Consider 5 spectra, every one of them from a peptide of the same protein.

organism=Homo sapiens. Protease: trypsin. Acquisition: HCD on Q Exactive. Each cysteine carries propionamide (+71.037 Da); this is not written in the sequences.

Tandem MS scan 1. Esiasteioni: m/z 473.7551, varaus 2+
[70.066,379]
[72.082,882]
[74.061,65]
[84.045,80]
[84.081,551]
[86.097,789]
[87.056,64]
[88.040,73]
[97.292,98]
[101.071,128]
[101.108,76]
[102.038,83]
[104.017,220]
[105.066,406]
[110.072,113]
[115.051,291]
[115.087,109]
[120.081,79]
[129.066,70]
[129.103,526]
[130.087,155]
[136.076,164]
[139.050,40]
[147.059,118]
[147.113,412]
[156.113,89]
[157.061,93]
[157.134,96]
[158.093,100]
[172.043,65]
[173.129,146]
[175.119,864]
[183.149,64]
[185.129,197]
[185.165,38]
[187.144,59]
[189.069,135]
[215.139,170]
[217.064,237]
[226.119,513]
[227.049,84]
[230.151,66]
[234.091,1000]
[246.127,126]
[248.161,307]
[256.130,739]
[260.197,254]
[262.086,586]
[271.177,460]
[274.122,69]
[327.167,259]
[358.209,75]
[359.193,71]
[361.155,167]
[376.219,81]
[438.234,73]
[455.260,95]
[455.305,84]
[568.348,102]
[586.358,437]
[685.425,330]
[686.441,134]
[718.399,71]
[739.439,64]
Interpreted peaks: 147.113 y1, 248.161 y2, 376.219 y3, 586.358 y5, 685.425 y6, 262.086 b2, 361.155 b3, 129.103 y1-H2O, 130.087 y1-NH3, 230.151 y2-H2O, 358.209 y3-H2O, 359.193 y3-NH3, 455.260 y4-H2O, 568.348 y5-H2O, 234.091 a2, 226.119 internal-PQ, 246.127 internal-CV-CO, 274.122 internal-CV, 327.167 internal-PQT, 70.066 imm. P, 72.082 imm. V, 74.061 imm. T, 84.045 imm. Q-NH3, 84.081 imm. K-NH3, 86.097 imm. L/I, 101.071 imm. Q, 101.108 imm. K
Top candidate: SCVLPQTK [98%]

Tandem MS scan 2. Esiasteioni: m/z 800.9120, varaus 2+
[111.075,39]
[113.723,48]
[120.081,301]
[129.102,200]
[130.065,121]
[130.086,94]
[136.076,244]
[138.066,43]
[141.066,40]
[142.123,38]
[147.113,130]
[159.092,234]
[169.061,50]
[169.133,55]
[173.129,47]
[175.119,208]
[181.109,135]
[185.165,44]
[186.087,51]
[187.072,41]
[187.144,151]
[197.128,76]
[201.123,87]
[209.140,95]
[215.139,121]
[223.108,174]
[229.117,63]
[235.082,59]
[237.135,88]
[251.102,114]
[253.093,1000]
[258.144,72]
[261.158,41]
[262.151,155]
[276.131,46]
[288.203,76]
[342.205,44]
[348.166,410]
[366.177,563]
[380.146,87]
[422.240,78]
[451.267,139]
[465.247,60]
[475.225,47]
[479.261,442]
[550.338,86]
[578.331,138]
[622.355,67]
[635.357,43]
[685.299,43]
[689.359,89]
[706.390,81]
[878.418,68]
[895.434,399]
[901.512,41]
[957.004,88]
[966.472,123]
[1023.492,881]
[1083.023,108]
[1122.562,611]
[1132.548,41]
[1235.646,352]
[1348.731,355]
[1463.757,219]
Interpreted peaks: 175.119 y1, 262.151 y2, 685.299 y5, 895.434 y7, 966.472 y8, 1023.492 y9, 1122.562 y10, 1235.646 y11, 1348.731 y12, 1463.757 y13, 253.093 b2, 366.177 b3, 479.261 b4, 578.331 b5, 635.357 b6, 706.390 b7, 475.225 y8-NH3^2, 235.082 b2-H2O, 348.166 b3-H2O, 451.267 a4, 550.338 a5, 201.123 internal-DL-CO, 229.117 internal-DL, 342.205 internal-DLL, 136.076 imm. Y
Top candidate: HDLLVGAPLYMESR [99%]

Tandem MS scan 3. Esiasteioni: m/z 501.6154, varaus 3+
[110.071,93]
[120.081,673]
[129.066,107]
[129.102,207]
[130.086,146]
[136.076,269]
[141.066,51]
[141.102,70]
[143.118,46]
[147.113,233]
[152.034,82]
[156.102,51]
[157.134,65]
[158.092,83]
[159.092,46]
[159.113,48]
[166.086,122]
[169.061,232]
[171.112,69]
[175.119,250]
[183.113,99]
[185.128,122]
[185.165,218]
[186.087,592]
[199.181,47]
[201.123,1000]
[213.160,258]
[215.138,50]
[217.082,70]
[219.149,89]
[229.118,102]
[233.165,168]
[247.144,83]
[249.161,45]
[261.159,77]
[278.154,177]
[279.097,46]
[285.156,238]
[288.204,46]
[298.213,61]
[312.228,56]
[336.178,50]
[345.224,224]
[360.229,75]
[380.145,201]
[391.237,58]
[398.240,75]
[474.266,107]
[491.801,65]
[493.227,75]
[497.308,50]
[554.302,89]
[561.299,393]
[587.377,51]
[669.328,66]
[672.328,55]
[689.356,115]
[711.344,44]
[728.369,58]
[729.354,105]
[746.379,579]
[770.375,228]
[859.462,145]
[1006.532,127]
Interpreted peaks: 175.119 y1, 288.204 y2, 345.224 y3, 474.266 y4, 561.299 y5, 689.356 y6, 746.379 y7, 859.462 y8, 1006.532 y9, 186.087 b2, 285.156 b3, 398.240 b4, 497.308 b5, 672.328 y6-NH3, 336.178 y6-H2O^2, 728.369 y7-H2O, 729.354 y7-NH3, 169.061 b2-NH3, 158.092 a2, 143.118 internal-LG-CO, 171.112 internal-LG, 185.165 internal-VL-CO, 213.160 internal-VL, 217.082 internal-SE, 219.149 internal-VF-CO, 233.165 internal-FL-CO, 247.144 internal-VF, 261.159 internal-FL, 312.228 internal-VLV, 360.229 internal-LVF, 120.081 imm. F
Top candidate: GQVLVFLGQSEGLR [99%]

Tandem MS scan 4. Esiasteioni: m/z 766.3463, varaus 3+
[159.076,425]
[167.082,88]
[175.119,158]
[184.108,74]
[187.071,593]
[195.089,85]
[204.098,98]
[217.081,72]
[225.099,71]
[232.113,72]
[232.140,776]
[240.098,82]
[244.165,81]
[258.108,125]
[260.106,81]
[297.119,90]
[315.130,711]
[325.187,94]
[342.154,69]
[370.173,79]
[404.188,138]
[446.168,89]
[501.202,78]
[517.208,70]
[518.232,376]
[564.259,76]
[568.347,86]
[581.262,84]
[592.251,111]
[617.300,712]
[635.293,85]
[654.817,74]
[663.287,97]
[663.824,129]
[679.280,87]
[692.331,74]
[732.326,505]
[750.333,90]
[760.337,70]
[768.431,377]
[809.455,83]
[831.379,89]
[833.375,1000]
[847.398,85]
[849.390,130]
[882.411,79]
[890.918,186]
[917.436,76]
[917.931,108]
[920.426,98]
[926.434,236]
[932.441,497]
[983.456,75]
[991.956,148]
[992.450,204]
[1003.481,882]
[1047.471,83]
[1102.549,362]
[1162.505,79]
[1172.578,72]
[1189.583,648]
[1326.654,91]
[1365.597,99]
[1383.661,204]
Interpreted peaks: 175.119 y1, 232.140 y2, 404.188 y4, 518.232 y5, 617.300 y6, 732.326 y7, 833.375 y8, 932.441 y9, 1003.481 y10, 1102.549 y11, 1189.583 y12, 663.824 y13^2, 1383.661 y14, 692.331 y14^2, 847.398 y16^2, 890.918 y17^2, 926.434 y18^2, 991.956 y19^2, 187.071 b2, 315.130 b3, 446.168 b4, 517.208 b5, 1365.597 b13, 501.202 y5-NH3, 654.817 y13-H2O^2, 882.411 y17-NH3^2, 917.436 y18-H2O^2, 1047.471 y20-NH3^2, 297.119 b3-H2O, 159.076 a2, 760.337 prec-H2O^3, 195.089 internal-GH, 217.081 internal-TD, 225.099 internal-HS, 232.113 internal-QM-CO, 240.098 internal-EQ-H2O, 258.108 internal-EQ, 260.106 internal-QM, 342.154 internal-FGH, 917.931 y18-H2O^2+i, 992.450 y19^2+i
Top candidate: GEQMASYFGHSVAVTDVNGDGR [99%]

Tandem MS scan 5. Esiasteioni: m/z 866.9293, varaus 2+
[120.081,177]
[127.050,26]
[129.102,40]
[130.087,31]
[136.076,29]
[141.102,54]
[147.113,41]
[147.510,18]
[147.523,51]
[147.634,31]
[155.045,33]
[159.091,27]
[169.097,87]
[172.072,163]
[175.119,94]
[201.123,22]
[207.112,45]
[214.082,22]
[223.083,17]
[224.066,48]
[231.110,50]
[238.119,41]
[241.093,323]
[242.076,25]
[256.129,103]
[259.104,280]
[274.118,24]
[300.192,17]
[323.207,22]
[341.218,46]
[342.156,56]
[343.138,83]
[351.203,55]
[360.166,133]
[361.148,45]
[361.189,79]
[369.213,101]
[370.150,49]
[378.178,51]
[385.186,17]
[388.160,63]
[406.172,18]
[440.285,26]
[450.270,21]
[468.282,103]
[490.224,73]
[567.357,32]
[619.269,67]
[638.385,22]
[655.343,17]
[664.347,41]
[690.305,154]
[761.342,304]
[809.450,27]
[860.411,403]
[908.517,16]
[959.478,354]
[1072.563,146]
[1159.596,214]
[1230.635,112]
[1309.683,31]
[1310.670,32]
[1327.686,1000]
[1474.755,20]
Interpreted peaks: 175.119 y1, 490.224 y4, 619.269 y5, 690.305 y6, 761.342 y7, 860.411 y8, 959.478 y9, 1072.563 y10, 1159.596 y11, 1230.635 y12, 1327.686 y13, 664.347 y13^2, 1474.755 y14, 172.072 b2, 259.104 b3, 406.172 b4, 1309.683 y13-H2O, 1310.670 y13-NH3, 655.343 y13-H2O^2, 155.045 b2-NH3, 241.093 b3-H2O, 242.076 b3-NH3, 388.160 b4-H2O, 231.110 a3, 378.178 a4, 141.102 internal-PA-CO, 169.097 internal-PA, 201.123 internal-SL, 238.119 internal-PAS-H2O, 256.129 internal-PAS, 300.192 internal-SLV, 341.218 internal-VVAA, 369.213 internal-PASL, 468.282 internal-PASLV, 120.081 imm. F
Top candidate: GNSFPASLVVAAEEGER [99%]

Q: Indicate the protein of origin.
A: Integrin alpha-IIb (ITGA2B, P08514).

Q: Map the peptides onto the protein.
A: GEQMASYFGHSVAVTDVNGDGR (313-334), HDLLVGAPLYMESR (335-348), GQVLVFLGQSEGLR (418-431), SCVLPQTK (503-510), GNSFPASLVVAAEEGER (783-799).

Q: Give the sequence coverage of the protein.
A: Sequence coverage: 75/1039 residues, 7%.